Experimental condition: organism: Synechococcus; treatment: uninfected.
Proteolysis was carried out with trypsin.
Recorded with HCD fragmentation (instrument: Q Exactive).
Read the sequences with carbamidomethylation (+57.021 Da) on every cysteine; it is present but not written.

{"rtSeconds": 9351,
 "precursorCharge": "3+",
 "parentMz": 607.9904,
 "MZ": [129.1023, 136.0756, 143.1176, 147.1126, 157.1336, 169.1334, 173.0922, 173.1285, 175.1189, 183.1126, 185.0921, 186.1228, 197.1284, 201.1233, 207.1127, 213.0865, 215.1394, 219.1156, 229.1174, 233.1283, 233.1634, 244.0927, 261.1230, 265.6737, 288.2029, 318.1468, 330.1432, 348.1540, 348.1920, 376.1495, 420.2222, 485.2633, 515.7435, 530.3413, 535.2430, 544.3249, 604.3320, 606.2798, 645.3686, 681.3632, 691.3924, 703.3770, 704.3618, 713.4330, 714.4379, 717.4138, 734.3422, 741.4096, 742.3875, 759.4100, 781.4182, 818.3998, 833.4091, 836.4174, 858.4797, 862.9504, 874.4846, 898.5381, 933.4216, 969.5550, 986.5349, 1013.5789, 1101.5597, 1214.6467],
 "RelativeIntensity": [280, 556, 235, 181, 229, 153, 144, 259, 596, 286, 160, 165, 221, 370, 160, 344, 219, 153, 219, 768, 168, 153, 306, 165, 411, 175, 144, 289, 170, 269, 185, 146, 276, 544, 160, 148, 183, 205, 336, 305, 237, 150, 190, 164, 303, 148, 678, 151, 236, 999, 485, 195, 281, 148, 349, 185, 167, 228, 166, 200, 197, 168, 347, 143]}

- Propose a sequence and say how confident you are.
  PYSLFLDQVNDGAVKR - firm, 99%

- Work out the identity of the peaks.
  imm Y	136.0756
internal SL-CO	173.1285
y1	175.1189
internal SL-H2O	183.1126
internal SL	201.1233
internal LD	229.1174
a2	233.1283
internal DQ	244.0927
b2	261.1230
y5++	265.6737
b3-H2O	330.1432
b3	348.1540
internal SLF	348.1920
y9-NH3++	485.2633
y5	530.3413
y6	645.3686
y12++	681.3632
b6-H2O	703.3770
y7-NH3	742.3875
y7	759.4100
y14++	781.4182
b7-H2O	818.3998
b7	836.4174
y8	858.4797
y15++	862.9504
y9	986.5349
y10	1101.5597
y11	1214.6467

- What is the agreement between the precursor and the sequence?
  The calculated m/z is 607.9880, so the error is +4.0 ppm.